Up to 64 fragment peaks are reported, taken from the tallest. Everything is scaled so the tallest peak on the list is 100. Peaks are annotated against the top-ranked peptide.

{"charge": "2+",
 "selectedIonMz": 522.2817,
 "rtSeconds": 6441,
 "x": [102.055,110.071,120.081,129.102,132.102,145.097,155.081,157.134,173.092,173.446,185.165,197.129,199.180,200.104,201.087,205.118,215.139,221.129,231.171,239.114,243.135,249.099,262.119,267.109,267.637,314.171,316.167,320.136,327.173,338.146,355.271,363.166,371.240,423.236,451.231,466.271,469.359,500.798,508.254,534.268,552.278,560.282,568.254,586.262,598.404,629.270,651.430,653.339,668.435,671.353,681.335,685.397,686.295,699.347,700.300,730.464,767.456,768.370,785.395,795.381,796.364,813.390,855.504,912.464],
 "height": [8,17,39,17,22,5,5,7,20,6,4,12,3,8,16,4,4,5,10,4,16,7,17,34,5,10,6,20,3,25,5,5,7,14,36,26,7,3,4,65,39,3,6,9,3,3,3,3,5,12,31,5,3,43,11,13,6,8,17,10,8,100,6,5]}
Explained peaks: 102.06 immonium E, 110.07 immonium H, 120.08 immonium F, 132.10 y1, 173.09 internal-EA-CO, 197.13 internal-IT-H2O, 201.09 internal-EA, 215.14 internal-IT, 231.17 y2, 239.11 a2, 249.10 b2-H2O, 262.12 internal-FN, 267.11 b2, 267.64 b5-H2O++, 314.17 internal-EAI, 320.14 b3-H2O, 338.15 b3, 363.17 internal-TFN, 423.24 a4, 451.23 b4, 534.27 b5-H2O, 552.28 b5, 671.35 a6, 681.34 b6-H2O, 699.35 b6, 785.40 a7, 795.38 b7-H2O, 796.36 b7-NH3, 813.39 b7, 912.46 b8
Leading candidate: HEAITFNVI
Confidence in the match: almost certain, 99%
Calculated mass: 1042.5447 Da | Share of listed intensity explained: 74% | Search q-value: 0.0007 | Species: Homo sapiens | Measured neutral mass: 1042.549 Da | Order taken from the database: H1-E2

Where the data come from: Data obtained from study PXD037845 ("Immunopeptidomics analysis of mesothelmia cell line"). Species of origin: Homo sapiens. HLA class I immunopeptidome of a patient-derived epithelioid mesothelioma cell line, explored to find candidate tumor antigens (cancer testis antigens, endogenous retrovirus-derived and modified peptides) for vaccines. HLA-I peptides were immunoprecipitated from one cell line and fractionated into 10 pooled RP-HPLC fractions, each analysed by LC-MS/MS. No enzymatic digestion preceded the measurement of these peptides. The peptides were measured on Orbitrap Fusion.